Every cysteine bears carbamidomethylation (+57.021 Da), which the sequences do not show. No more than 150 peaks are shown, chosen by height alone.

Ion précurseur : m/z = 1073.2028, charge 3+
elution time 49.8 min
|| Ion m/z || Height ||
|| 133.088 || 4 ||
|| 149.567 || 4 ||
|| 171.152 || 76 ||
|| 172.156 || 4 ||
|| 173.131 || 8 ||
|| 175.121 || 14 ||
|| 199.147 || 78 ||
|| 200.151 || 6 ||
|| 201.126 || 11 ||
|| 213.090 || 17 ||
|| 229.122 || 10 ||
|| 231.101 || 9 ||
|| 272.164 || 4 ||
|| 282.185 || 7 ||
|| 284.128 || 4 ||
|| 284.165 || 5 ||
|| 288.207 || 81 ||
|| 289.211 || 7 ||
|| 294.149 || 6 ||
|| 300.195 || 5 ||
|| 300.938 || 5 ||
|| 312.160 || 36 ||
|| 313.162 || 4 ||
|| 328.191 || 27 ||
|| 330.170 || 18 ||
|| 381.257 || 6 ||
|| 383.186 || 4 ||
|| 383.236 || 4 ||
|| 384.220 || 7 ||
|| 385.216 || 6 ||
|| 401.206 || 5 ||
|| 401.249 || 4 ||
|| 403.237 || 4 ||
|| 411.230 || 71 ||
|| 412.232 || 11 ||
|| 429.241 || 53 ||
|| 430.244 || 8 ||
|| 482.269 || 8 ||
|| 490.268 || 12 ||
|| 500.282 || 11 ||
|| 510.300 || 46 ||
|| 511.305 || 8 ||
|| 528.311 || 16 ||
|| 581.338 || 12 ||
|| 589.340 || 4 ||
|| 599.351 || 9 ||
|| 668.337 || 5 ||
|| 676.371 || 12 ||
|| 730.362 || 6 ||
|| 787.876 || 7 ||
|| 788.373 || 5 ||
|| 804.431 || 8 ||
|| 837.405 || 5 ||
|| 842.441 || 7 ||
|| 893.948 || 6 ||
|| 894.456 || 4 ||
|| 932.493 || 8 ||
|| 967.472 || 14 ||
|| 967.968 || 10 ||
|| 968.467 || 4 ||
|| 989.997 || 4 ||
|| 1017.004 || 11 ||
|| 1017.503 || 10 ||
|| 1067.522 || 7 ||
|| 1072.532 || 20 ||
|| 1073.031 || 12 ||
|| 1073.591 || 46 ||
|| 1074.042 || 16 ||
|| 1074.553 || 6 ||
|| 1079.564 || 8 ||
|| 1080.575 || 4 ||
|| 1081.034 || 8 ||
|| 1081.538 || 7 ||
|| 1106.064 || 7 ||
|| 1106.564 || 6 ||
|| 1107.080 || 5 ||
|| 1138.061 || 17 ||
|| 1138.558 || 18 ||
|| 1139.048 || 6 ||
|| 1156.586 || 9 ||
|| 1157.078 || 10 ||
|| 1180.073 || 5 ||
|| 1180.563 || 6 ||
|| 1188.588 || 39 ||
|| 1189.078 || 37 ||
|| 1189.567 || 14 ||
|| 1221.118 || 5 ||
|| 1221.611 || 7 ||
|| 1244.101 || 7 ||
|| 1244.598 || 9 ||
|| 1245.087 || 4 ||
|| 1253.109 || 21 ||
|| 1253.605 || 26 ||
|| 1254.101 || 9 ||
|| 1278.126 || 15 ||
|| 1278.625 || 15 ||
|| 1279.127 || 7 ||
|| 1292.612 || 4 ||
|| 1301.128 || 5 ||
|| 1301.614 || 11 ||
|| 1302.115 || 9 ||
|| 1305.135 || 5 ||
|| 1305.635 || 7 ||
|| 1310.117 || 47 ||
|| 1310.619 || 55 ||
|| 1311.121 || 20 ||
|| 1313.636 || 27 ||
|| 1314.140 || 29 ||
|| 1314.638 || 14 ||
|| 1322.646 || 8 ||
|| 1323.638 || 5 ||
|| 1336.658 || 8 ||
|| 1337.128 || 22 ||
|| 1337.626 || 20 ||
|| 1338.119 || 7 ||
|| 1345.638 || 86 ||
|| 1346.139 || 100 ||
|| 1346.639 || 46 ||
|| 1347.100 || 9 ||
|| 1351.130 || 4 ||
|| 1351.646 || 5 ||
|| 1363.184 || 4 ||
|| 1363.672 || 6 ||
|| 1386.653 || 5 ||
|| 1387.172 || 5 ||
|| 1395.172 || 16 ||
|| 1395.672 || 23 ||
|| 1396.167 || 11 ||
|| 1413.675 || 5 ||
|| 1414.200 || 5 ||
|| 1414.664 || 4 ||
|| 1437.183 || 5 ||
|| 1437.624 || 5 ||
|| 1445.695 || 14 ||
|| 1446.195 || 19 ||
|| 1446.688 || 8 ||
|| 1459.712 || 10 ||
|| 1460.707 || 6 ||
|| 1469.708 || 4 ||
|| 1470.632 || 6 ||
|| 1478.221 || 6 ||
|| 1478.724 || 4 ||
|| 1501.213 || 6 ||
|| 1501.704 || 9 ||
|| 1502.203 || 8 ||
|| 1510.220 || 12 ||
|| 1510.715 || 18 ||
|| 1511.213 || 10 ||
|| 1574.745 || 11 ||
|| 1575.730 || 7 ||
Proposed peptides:
1. VVETVANETNQVM[+15.9949]LVDHNEFQQSVSDIR 99%
Molecular formula: C135H217N39O50S
Monoisotopic mass: 3216.5357 Da
Mass error: +15.8 ppm
Bonds covered: 25 of 27
From protein: Probable manganese-dependent inorganic pyrophosphatase (ppaC, A0AAW8RHB5)
Species: Carnobacterium divergens
Precursor neutral mass: 3216.587 Da
Stretches of unproven order: N18-E19
Peak assignments: y(1) (175.121); y(2) (288.207); y(3) (403.237); y(4) (490.268); y(5) (589.340); y(6) (676.371); y(7) (804.431); y(8) (932.493); y(9) (1079.564); y(11) (1322.646); y(12) (1459.712); y(12)(2+) (730.362); y(13) (1574.745); y(13)(2+) (787.876); y(14)(2+) (837.405); y(15)(2+) (893.948); y(16)(2+) (967.472); y(17)(2+) (1017.004); y(18)(2+) (1081.034); y(19)(2+) (1138.061); y(20)(2+) (1188.588); y(21)(2+) (1253.109); y(22)(2+) (1310.117); y(23)(2+) (1345.638); y(24)(2+) (1395.172); y(25)(2+) (1445.695); y(26)(2+) (1510.220); b(2) (199.147); b(3) (328.191); b(4) (429.241); b(5) (528.311); b(6) (599.351); b(8) (842.441); y(6)-NH3(2+) (330.170); y(19)-CH4SO(2+) (1106.064); y(20)-CH4SO(2+) (1156.586); y(20)-NH3(2+) (1180.073); y(21)-H2O(2+) (1244.101); y(22)-CH4SO(2+) (1278.126); y(22)-H2O(2+) (1301.128); y(22)-NH3(2+) (1301.614); y(23)-H2O(2+) (1336.658); y(23)-NH3(2+) (1337.128); y(24)-CH4SO(2+) (1363.184); y(24)-NH3(2+) (1386.653); y(25)-NH3(2+) (1437.183); y(26)-CH4SO(2+) (1478.221); y(26)-H2O(2+) (1501.213); b(4)-H2O (411.230); b(5)-H2O (510.300); b(6)-H2O (581.338); b(13)-H2O (1413.675); a(2) (171.152); a(3) (300.195); precursor-NH3(3+) (1067.522); int(TV-CO) (173.131); int(TV) (201.126); int(ET-H2O) (213.090); int(VE) (229.122); int(ET) (231.101); int(TVA) (272.164); int(ETVA) (401.206); a(2) iso1 (172.156); b(2) iso1 (200.151); y(2) iso1 (289.211); b(4)-H2O iso1 (412.232); b(4) iso1 (430.244); b(5)-H2O iso1 (511.305); y(13)(2+) iso1 (788.373); y(15)(2+) iso1 (894.456); y(16)(2+) iso1 (967.968); y(16)(2+) iso2 (968.467); y(17)(2+) iso1 (1017.503); y(9) iso1 (1080.575); y(18)(2+) iso1 (1081.538); y(19)-CH4SO(2+) iso1 (1106.564); y(19)(2+) iso1 (1138.558); y(20)-CH4SO(2+) iso1 (1157.078); y(21)-H2O(2+) iso1 (1244.598); y(21)(2+) iso1 (1253.605); y(21)(2+) iso2 (1254.101); y(22)-CH4SO(2+) iso1 (1278.625); y(22)-CH4SO(2+) iso2 (1279.127); y(22)-NH3(2+) iso1 (1302.115); y(22)(2+) iso1 (1310.619); y(22)(2+) iso2 (1311.121); y(23)-NH3(2+) iso1 (1337.626); y(23)-NH3(2+) iso2 (1338.119); y(23)(2+) iso1 (1346.139); y(23)(2+) iso2 (1346.639); y(24)(2+) iso1 (1395.672); y(24)(2+) iso2 (1396.167); y(25)(2+) iso1 (1446.195); y(25)(2+) iso2 (1446.688); y(12) iso1 (1460.707); y(26)-CH4SO(2+) iso1 (1478.724); y(26)-H2O(2+) iso1 (1501.704); y(26)-H2O(2+) iso2 (1502.203); y(26)(2+) iso1 (1510.715); y(26)(2+) iso2 (1511.213)

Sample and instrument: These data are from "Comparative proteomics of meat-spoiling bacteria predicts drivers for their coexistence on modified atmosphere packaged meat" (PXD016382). Sample details: material: bacterial cells; medium: meat simulation medium; time: exponential growth phase. Enzyme used for proteolysis: trypsin. Fragmentation was carried out by HCD, with Q Exactive HF-X as the instrument.